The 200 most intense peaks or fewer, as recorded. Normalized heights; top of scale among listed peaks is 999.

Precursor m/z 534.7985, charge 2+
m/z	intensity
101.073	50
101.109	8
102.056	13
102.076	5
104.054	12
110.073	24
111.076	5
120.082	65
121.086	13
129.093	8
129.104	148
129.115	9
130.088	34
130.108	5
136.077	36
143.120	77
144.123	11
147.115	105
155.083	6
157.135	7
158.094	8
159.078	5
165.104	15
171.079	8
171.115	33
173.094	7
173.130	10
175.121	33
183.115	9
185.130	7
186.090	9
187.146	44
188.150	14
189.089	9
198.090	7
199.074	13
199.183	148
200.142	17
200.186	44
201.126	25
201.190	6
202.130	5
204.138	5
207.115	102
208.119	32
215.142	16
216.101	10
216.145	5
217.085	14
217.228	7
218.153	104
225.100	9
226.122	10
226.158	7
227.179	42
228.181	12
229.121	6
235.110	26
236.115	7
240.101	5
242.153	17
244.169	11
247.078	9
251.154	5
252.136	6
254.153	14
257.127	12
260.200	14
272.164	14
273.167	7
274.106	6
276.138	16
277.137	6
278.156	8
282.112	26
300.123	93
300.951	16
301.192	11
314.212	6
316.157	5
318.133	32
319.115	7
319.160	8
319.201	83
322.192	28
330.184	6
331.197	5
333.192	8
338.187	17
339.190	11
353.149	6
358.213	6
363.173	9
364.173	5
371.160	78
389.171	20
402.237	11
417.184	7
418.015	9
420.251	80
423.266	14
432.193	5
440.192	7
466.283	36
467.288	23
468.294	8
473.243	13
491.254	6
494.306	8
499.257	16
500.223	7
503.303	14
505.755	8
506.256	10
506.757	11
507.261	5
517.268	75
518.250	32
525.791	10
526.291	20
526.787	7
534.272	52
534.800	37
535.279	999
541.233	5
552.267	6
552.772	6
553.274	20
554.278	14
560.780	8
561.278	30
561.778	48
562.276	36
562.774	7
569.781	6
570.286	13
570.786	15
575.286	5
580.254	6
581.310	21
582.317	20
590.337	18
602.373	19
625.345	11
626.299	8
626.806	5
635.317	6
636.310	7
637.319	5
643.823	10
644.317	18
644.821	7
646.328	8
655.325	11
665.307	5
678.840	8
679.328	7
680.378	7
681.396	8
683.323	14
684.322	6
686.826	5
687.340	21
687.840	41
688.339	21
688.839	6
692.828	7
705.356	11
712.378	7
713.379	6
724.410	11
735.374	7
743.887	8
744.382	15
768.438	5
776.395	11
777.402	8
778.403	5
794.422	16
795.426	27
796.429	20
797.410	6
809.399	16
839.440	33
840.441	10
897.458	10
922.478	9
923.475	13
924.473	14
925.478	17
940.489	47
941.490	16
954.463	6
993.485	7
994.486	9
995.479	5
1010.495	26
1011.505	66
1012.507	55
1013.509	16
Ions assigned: y1 147.115, y2 260.200, y3 423.266, y4 494.306, y5 625.345, y6 724.410, y7 839.440, y8 940.489, b5 575.286, b6 646.328, b7 809.399, b8 922.478, y1-H2O 129.104, y1-NH3 130.088, y8-NH3 923.475, a1 101.109, precursor-H2O++ 525.791, precursor-NH3++ 526.291, precursor++ 534.800, imm(M) 104.054, imm(Y) 136.077, y1-H2O M+1 130.108, y7 M+1 840.441, y8-NH3 M+1 924.473, y8 M+1 941.490
Match: KTDVMAYLK (probable, 90%)
Chemical formula: C48H81N11O14S
Error: +13.0 ppm
Intensity explained: 13%
Bonds covered: 8 of 8
Observed mass: 1067.582 Da

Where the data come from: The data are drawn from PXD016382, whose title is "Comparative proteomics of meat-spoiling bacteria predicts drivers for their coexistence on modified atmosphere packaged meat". Experimental condition: material: bacterial cells; medium: meat simulation medium; time: exponential growth phase. Digestion enzyme: trypsin. Fragment spectra were generated by HCD and measured on Q Exactive HF-X.